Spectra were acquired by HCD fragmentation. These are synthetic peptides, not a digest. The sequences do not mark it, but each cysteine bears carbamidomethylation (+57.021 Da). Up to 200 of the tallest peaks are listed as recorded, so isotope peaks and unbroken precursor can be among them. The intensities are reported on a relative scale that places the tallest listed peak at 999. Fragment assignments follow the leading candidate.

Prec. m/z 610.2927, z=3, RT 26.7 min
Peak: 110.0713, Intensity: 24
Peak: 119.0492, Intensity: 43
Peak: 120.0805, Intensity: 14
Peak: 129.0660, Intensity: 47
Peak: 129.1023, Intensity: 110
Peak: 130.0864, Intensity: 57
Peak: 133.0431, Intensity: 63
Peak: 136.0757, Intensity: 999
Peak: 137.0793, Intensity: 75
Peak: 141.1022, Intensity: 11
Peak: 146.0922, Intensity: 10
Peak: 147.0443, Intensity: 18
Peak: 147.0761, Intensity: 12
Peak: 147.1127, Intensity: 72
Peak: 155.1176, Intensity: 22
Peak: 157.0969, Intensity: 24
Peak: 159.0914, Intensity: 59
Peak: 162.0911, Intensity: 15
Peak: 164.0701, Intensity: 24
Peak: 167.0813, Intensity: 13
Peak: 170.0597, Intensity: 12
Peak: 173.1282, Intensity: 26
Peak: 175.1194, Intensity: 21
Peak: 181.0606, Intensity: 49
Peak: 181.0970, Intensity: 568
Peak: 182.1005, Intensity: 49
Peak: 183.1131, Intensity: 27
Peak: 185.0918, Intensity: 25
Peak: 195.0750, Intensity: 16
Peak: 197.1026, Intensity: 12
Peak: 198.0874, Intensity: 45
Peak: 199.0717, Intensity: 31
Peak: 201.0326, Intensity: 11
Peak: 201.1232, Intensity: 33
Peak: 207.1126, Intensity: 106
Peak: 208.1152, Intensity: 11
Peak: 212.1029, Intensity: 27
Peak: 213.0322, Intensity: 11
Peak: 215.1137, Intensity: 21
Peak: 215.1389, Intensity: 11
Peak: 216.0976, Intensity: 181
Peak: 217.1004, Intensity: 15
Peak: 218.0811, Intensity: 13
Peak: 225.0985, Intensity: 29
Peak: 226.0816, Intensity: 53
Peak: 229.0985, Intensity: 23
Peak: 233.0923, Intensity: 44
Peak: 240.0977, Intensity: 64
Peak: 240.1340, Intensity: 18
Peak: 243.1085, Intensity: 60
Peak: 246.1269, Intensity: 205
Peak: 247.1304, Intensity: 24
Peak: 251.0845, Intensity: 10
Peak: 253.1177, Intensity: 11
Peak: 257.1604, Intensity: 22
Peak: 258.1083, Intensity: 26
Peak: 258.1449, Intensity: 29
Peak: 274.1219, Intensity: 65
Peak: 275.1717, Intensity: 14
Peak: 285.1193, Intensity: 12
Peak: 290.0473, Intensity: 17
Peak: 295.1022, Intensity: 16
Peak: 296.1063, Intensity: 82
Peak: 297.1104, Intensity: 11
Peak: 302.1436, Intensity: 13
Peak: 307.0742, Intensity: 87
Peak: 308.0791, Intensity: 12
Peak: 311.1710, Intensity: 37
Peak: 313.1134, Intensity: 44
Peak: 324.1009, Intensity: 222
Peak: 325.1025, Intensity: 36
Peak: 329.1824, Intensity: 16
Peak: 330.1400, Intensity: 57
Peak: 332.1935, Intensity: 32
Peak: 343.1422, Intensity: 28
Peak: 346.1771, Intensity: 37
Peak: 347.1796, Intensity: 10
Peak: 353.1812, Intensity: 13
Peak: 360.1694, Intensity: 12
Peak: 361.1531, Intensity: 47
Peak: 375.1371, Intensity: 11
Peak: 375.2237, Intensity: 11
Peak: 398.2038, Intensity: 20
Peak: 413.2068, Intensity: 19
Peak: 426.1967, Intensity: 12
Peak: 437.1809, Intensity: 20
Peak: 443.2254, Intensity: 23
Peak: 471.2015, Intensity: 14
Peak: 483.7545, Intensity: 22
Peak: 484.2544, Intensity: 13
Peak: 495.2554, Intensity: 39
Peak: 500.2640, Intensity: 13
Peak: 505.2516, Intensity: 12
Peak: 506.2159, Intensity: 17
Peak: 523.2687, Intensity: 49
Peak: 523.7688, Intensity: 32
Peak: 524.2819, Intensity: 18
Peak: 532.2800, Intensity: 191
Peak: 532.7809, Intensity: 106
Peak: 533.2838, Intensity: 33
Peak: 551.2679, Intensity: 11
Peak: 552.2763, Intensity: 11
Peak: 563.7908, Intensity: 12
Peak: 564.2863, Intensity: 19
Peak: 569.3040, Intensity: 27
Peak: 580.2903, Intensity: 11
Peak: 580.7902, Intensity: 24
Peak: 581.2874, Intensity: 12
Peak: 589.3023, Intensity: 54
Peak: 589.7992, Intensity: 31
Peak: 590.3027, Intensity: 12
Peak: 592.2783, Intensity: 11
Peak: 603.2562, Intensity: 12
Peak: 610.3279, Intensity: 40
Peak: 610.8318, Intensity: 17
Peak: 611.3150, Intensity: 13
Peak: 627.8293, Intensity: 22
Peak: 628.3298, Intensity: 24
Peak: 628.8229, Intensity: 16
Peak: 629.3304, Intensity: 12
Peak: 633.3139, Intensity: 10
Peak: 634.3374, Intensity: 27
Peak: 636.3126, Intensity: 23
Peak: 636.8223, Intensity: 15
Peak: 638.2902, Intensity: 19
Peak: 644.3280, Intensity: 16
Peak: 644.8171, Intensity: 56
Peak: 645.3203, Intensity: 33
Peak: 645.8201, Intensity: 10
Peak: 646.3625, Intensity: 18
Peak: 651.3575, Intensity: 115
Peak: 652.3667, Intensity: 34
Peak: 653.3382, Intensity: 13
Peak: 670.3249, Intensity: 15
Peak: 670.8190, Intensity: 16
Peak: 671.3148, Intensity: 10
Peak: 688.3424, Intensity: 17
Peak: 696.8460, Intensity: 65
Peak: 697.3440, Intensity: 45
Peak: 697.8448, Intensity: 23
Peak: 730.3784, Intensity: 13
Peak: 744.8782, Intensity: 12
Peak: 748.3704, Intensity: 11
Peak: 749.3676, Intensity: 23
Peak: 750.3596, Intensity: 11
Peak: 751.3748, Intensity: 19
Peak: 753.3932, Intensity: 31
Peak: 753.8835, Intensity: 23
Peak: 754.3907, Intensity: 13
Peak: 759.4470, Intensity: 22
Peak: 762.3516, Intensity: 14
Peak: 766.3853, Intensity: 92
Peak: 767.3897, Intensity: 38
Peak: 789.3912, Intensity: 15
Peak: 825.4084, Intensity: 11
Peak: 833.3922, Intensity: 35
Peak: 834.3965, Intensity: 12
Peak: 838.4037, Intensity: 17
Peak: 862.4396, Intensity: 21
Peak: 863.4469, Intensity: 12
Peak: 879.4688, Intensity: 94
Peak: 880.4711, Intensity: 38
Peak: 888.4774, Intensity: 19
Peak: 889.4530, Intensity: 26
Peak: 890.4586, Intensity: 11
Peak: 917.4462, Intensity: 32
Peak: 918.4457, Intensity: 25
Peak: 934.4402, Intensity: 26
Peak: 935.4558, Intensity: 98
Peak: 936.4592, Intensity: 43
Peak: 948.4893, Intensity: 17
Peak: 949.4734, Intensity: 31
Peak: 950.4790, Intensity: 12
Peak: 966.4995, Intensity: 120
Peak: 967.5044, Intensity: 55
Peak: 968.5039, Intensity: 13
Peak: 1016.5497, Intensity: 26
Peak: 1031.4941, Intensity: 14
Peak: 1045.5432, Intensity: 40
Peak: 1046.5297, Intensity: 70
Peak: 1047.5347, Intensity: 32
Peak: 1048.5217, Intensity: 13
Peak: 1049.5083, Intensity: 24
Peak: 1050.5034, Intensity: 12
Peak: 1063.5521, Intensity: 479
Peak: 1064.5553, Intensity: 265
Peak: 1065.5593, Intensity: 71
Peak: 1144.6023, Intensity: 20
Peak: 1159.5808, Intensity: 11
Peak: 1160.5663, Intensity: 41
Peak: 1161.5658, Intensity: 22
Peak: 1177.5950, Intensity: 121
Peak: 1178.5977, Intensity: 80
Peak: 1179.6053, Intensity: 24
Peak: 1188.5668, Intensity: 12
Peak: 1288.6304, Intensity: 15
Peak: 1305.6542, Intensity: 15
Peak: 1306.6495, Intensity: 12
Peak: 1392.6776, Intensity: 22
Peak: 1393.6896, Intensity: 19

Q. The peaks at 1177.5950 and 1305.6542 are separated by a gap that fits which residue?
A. Delta = 128.0592; match: glutamine (Q) (residue mass 128.0586).

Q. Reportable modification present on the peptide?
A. No.

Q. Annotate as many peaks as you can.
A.
147.11 → y(1) +K
275.17 → y(2) +Q
332.19 → y(3) +G
495.26 → y(4) +Y
651.36 → y(5) +R
766.39 → y(6) +D
879.47 → y(7) +L
966.50 → y(8) +S
483.75 → y(8)++
1063.55 → y(9) +P
532.28 → y(9)++
1177.60 → y(10) +N
589.30 → y(10)++
1305.65 → y(11) +Q
1392.68 → y(12) +S
696.85 → y(12)++
753.39 → y(13)++ +L
324.10 → b(2) +YC
437.18 → b(3) +L
129.10 → y(1)-H2O
130.09 → y(1)-NH3
257.16 → y(2)-H2O
258.14 → y(2)-NH3
748.37 → y(6)-H2O
862.44 → y(7)-NH3
948.49 → y(8)-H2O
949.47 → y(8)-NH3
1045.54 → y(9)-H2O
1046.53 → y(9)-NH3
1159.58 → y(10)-H2O
1160.57 → y(10)-NH3
580.29 → y(10)-H2O++
580.79 → y(10)-NH3++
1288.63 → y(11)-NH3
644.33 → y(11)-H2O++
644.82 → y(11)-NH3++
744.88 → y(13)-NH3++
296.11 → a(2)
157.10 → int(PS-CO)
167.08 → int(PS-H2O)
173.13 → int(LS-CO)
183.11 → int(LS-H2O)
185.09 → int(PS)
198.09 → int(SQ-H2O)
201.12 → int(LS)
212.10 → int(NP)
215.11 → int(QN-CO)
216.10 → int(SQ)
243.11 → int(QN)
246.13 → int(CL-CO)
274.12 → int(CL)
311.17 → int(LSQ-H2O)
329.18 → int(LSQ)
330.14 → int(SQN)
343.14 → int(CLS-H2O)
361.15 → int(CLS)
443.23 → int(LSQN)
505.25 → int(RYGQ)
569.30 → int(PSLDR)
133.04 → Imm-C(cam)
136.08 → Imm-Y
137.08 → Imm-Y M+1
217.10 → int(SQ) M+1
247.13 → int(CL-CO) M+1
297.11 → a(2) M+1
325.10 → b(2) M+1
484.25 → y(8)++ M+1
532.78 → y(9)++ M+1
533.28 → y(9)++ M+2
581.29 → y(10)-NH3++ M+1
589.80 → y(10)++ M+1
590.30 → y(10)++ M+2
645.32 → y(11)-NH3++ M+1
645.82 → y(11)-NH3++ M+2
652.37 → y(5) M+1
697.34 → y(12)++ M+1
697.84 → y(12)++ M+2
767.39 → y(6) M+1
863.45 → y(7)-NH3 M+1
880.47 → y(7) M+1
950.48 → y(8)-NH3 M+1
967.50 → y(8) M+1
968.50 → y(8) M+2
1047.53 → y(9)-NH3 M+1
1064.56 → y(9) M+1
1065.56 → y(9) M+2
1161.57 → y(10)-NH3 M+1
1178.60 → y(10) M+1
1179.61 → y(10) M+2
1306.65 → y(11) M+1
1393.69 → y(12) M+1

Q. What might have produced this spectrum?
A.
- YCLSQNPSLDRYGQK (99%)

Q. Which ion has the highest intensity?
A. The ion observed at m/z 136.0757 is Imm-Y. It represents the immonium ion of tyrosine.

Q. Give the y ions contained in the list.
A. y1, y2, y3, y4, y5, y6, y7, y8, y9, y10, y11, y12 and y13.